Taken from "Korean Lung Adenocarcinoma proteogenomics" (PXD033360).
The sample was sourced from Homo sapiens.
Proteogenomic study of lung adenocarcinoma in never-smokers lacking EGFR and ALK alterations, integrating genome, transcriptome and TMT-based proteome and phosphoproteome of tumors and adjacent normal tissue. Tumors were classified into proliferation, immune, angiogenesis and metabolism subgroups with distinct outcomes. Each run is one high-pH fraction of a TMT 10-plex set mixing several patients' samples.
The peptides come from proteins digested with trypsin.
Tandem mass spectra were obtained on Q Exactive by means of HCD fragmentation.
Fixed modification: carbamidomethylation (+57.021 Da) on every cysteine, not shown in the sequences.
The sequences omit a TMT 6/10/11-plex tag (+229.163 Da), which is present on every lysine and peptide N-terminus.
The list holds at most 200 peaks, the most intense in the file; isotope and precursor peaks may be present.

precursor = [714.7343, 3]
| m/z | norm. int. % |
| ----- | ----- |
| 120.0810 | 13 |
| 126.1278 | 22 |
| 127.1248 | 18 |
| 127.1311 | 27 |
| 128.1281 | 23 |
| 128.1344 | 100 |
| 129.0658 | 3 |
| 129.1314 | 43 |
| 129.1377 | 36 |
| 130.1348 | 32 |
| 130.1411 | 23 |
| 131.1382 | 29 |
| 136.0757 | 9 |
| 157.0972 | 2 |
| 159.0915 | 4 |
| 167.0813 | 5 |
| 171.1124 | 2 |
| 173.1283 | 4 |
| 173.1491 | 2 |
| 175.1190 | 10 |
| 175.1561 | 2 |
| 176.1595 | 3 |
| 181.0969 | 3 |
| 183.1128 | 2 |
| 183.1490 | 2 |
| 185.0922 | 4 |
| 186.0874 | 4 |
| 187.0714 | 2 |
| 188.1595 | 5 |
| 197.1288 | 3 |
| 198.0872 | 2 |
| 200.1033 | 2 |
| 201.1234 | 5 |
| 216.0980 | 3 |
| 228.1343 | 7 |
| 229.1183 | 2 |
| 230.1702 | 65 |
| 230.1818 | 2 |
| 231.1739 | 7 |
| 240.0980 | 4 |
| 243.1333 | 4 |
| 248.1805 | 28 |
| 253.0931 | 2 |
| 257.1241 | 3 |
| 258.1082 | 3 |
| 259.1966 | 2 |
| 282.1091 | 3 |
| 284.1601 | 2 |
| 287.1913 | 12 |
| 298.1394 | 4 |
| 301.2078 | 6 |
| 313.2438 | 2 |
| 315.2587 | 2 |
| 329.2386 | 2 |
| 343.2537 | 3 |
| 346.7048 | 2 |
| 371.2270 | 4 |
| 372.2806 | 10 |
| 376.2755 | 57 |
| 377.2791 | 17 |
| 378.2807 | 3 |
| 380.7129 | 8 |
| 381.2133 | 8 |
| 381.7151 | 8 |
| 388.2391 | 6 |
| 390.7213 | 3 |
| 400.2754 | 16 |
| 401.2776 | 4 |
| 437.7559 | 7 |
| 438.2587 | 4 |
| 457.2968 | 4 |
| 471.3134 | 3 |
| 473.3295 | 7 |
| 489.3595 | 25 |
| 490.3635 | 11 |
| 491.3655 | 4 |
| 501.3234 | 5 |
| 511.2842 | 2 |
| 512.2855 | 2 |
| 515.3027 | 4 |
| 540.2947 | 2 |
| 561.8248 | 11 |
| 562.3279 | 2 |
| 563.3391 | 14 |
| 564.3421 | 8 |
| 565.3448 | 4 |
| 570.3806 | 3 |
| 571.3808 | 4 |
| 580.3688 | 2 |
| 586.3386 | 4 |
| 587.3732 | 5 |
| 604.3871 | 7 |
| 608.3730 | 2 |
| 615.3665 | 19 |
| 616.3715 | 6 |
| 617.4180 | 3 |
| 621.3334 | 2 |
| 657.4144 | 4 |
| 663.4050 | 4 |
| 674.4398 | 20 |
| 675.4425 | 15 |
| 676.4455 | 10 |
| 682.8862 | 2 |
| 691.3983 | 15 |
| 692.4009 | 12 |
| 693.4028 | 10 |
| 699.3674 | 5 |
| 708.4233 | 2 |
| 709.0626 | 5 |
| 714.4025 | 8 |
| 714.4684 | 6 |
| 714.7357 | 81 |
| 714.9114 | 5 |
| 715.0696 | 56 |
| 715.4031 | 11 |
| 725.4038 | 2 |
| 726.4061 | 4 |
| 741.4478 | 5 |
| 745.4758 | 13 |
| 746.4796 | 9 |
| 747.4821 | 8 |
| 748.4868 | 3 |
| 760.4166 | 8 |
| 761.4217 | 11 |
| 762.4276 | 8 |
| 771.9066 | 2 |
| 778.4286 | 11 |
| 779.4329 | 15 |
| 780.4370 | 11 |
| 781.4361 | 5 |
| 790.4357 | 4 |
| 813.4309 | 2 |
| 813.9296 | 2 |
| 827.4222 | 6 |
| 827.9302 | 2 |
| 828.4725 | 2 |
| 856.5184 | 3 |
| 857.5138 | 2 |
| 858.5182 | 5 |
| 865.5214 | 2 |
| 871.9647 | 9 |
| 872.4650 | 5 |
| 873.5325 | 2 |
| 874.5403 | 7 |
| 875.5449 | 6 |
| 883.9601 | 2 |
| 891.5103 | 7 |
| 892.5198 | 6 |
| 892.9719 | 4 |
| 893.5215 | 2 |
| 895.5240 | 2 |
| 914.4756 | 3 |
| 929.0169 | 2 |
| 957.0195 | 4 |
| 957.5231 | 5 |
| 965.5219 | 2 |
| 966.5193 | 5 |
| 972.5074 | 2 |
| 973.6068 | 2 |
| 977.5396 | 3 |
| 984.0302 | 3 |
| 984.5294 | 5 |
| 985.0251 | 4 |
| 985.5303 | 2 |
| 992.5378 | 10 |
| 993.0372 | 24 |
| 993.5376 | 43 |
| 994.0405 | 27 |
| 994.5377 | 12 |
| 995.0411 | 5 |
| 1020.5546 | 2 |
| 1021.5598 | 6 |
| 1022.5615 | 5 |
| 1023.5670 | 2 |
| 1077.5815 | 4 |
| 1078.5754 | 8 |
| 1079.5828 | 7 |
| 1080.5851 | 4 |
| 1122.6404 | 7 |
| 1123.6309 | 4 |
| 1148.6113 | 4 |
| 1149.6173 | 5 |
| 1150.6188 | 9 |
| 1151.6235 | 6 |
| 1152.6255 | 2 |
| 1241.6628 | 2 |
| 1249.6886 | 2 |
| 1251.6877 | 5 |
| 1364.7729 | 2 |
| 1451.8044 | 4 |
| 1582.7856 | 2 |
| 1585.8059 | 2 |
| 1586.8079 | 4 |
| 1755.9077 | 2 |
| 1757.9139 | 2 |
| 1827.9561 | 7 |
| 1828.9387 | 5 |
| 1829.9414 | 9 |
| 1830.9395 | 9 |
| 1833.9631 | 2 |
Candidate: no reliable match
Measured neutral mass: 2141.181 Da